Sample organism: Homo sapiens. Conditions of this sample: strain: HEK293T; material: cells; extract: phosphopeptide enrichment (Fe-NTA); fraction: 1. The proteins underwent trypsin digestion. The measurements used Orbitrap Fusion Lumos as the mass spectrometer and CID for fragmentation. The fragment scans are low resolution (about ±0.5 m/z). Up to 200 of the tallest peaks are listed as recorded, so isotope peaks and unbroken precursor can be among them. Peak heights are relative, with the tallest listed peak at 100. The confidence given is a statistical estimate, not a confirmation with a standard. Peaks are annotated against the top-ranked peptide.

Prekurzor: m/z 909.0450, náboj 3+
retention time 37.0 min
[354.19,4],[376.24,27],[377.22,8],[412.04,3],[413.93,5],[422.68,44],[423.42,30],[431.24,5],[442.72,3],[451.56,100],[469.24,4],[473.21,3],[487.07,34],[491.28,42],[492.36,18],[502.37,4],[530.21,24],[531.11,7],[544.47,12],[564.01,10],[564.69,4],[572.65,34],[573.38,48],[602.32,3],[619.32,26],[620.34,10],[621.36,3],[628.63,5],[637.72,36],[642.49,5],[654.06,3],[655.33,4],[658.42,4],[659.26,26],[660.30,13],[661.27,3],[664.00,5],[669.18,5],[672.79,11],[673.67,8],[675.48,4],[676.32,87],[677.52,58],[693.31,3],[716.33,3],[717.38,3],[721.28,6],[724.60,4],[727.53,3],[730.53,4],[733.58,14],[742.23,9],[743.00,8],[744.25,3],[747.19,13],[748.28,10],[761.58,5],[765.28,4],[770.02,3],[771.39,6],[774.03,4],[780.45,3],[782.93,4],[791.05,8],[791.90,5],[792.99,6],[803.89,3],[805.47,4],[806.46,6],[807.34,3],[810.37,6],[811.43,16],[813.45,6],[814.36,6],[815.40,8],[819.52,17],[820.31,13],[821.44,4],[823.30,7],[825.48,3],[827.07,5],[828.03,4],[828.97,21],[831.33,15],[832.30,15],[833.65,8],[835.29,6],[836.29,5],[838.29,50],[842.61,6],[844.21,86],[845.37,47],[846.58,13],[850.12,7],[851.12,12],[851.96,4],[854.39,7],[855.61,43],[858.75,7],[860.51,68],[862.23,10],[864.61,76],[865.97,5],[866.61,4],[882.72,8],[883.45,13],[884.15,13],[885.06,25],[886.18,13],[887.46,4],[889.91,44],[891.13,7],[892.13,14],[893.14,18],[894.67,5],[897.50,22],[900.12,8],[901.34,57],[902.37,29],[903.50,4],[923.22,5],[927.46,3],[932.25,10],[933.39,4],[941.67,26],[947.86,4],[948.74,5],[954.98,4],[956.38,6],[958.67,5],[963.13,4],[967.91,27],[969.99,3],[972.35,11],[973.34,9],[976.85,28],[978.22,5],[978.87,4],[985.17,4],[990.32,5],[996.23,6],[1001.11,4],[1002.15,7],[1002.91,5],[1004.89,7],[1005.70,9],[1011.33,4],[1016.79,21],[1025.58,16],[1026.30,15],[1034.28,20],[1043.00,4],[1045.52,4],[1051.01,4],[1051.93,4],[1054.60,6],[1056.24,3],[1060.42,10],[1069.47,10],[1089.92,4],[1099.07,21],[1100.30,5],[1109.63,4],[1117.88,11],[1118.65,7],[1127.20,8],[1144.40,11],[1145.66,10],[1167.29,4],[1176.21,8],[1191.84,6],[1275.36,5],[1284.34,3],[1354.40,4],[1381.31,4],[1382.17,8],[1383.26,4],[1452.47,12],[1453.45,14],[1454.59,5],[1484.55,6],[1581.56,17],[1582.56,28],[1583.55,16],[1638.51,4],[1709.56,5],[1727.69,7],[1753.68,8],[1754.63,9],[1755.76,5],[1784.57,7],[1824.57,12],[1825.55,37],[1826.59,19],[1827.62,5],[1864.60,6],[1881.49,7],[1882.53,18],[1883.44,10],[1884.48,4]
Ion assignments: y1 376.24, y2 491.28, y3 619.32, y4 676.32, y6 844.21, y6^2 422.68, y7 901.34, y8 972.35, y9^2 544.47, y10 1144.40, y10^2 572.65, y11^2 637.72, y12^2 672.79, y15 1727.69, y15^2 864.61, y16^2 947.86, y17^2 1005.70, y18^2 1034.28, b2 431.24, b3 530.21, b4 659.26, b5 716.33, b6 831.33, b10 1381.31, b11 1452.47, b12 1581.56, b13 1638.51, b15 1824.57, b16 1881.49, b20^2 1117.88, y2-H2O 473.21, y7-H2O 883.45, y9-H2O 1069.47, y15-H3PO4^2 815.40, b12-H3PO4^2 742.23, b16-H2O^2 932.25, b18-H3PO4^2 976.85, y1 13C 377.22, y2 13C 492.36, b3 13C 531.11, y3 13C 620.34, b4 13C 660.30, y6 13C 845.37, y7 13C 902.37
Match: (+229.16)-NSVEGDS(+79.97)TS(+79.97)DAEGDAGPAGQDK(+229.16)
Confidence: weak
Other possibilities: (+229.16)-NSVEGDS(+79.97)T(+79.97)SDAEGDAGPAGQDK(+229.16) - very weak; (+229.16)-NSVEGDST(+79.97)S(+79.97)DAEGDAGPAGQDK(+229.16) - very weak
The doubt is over which residue is modified.
Protein match: Isoform 2 of TRAF3-interacting protein 1 (TRAF3IP1, Q8TDR0-2)
Position in protein: 351-372
Species: Homo sapiens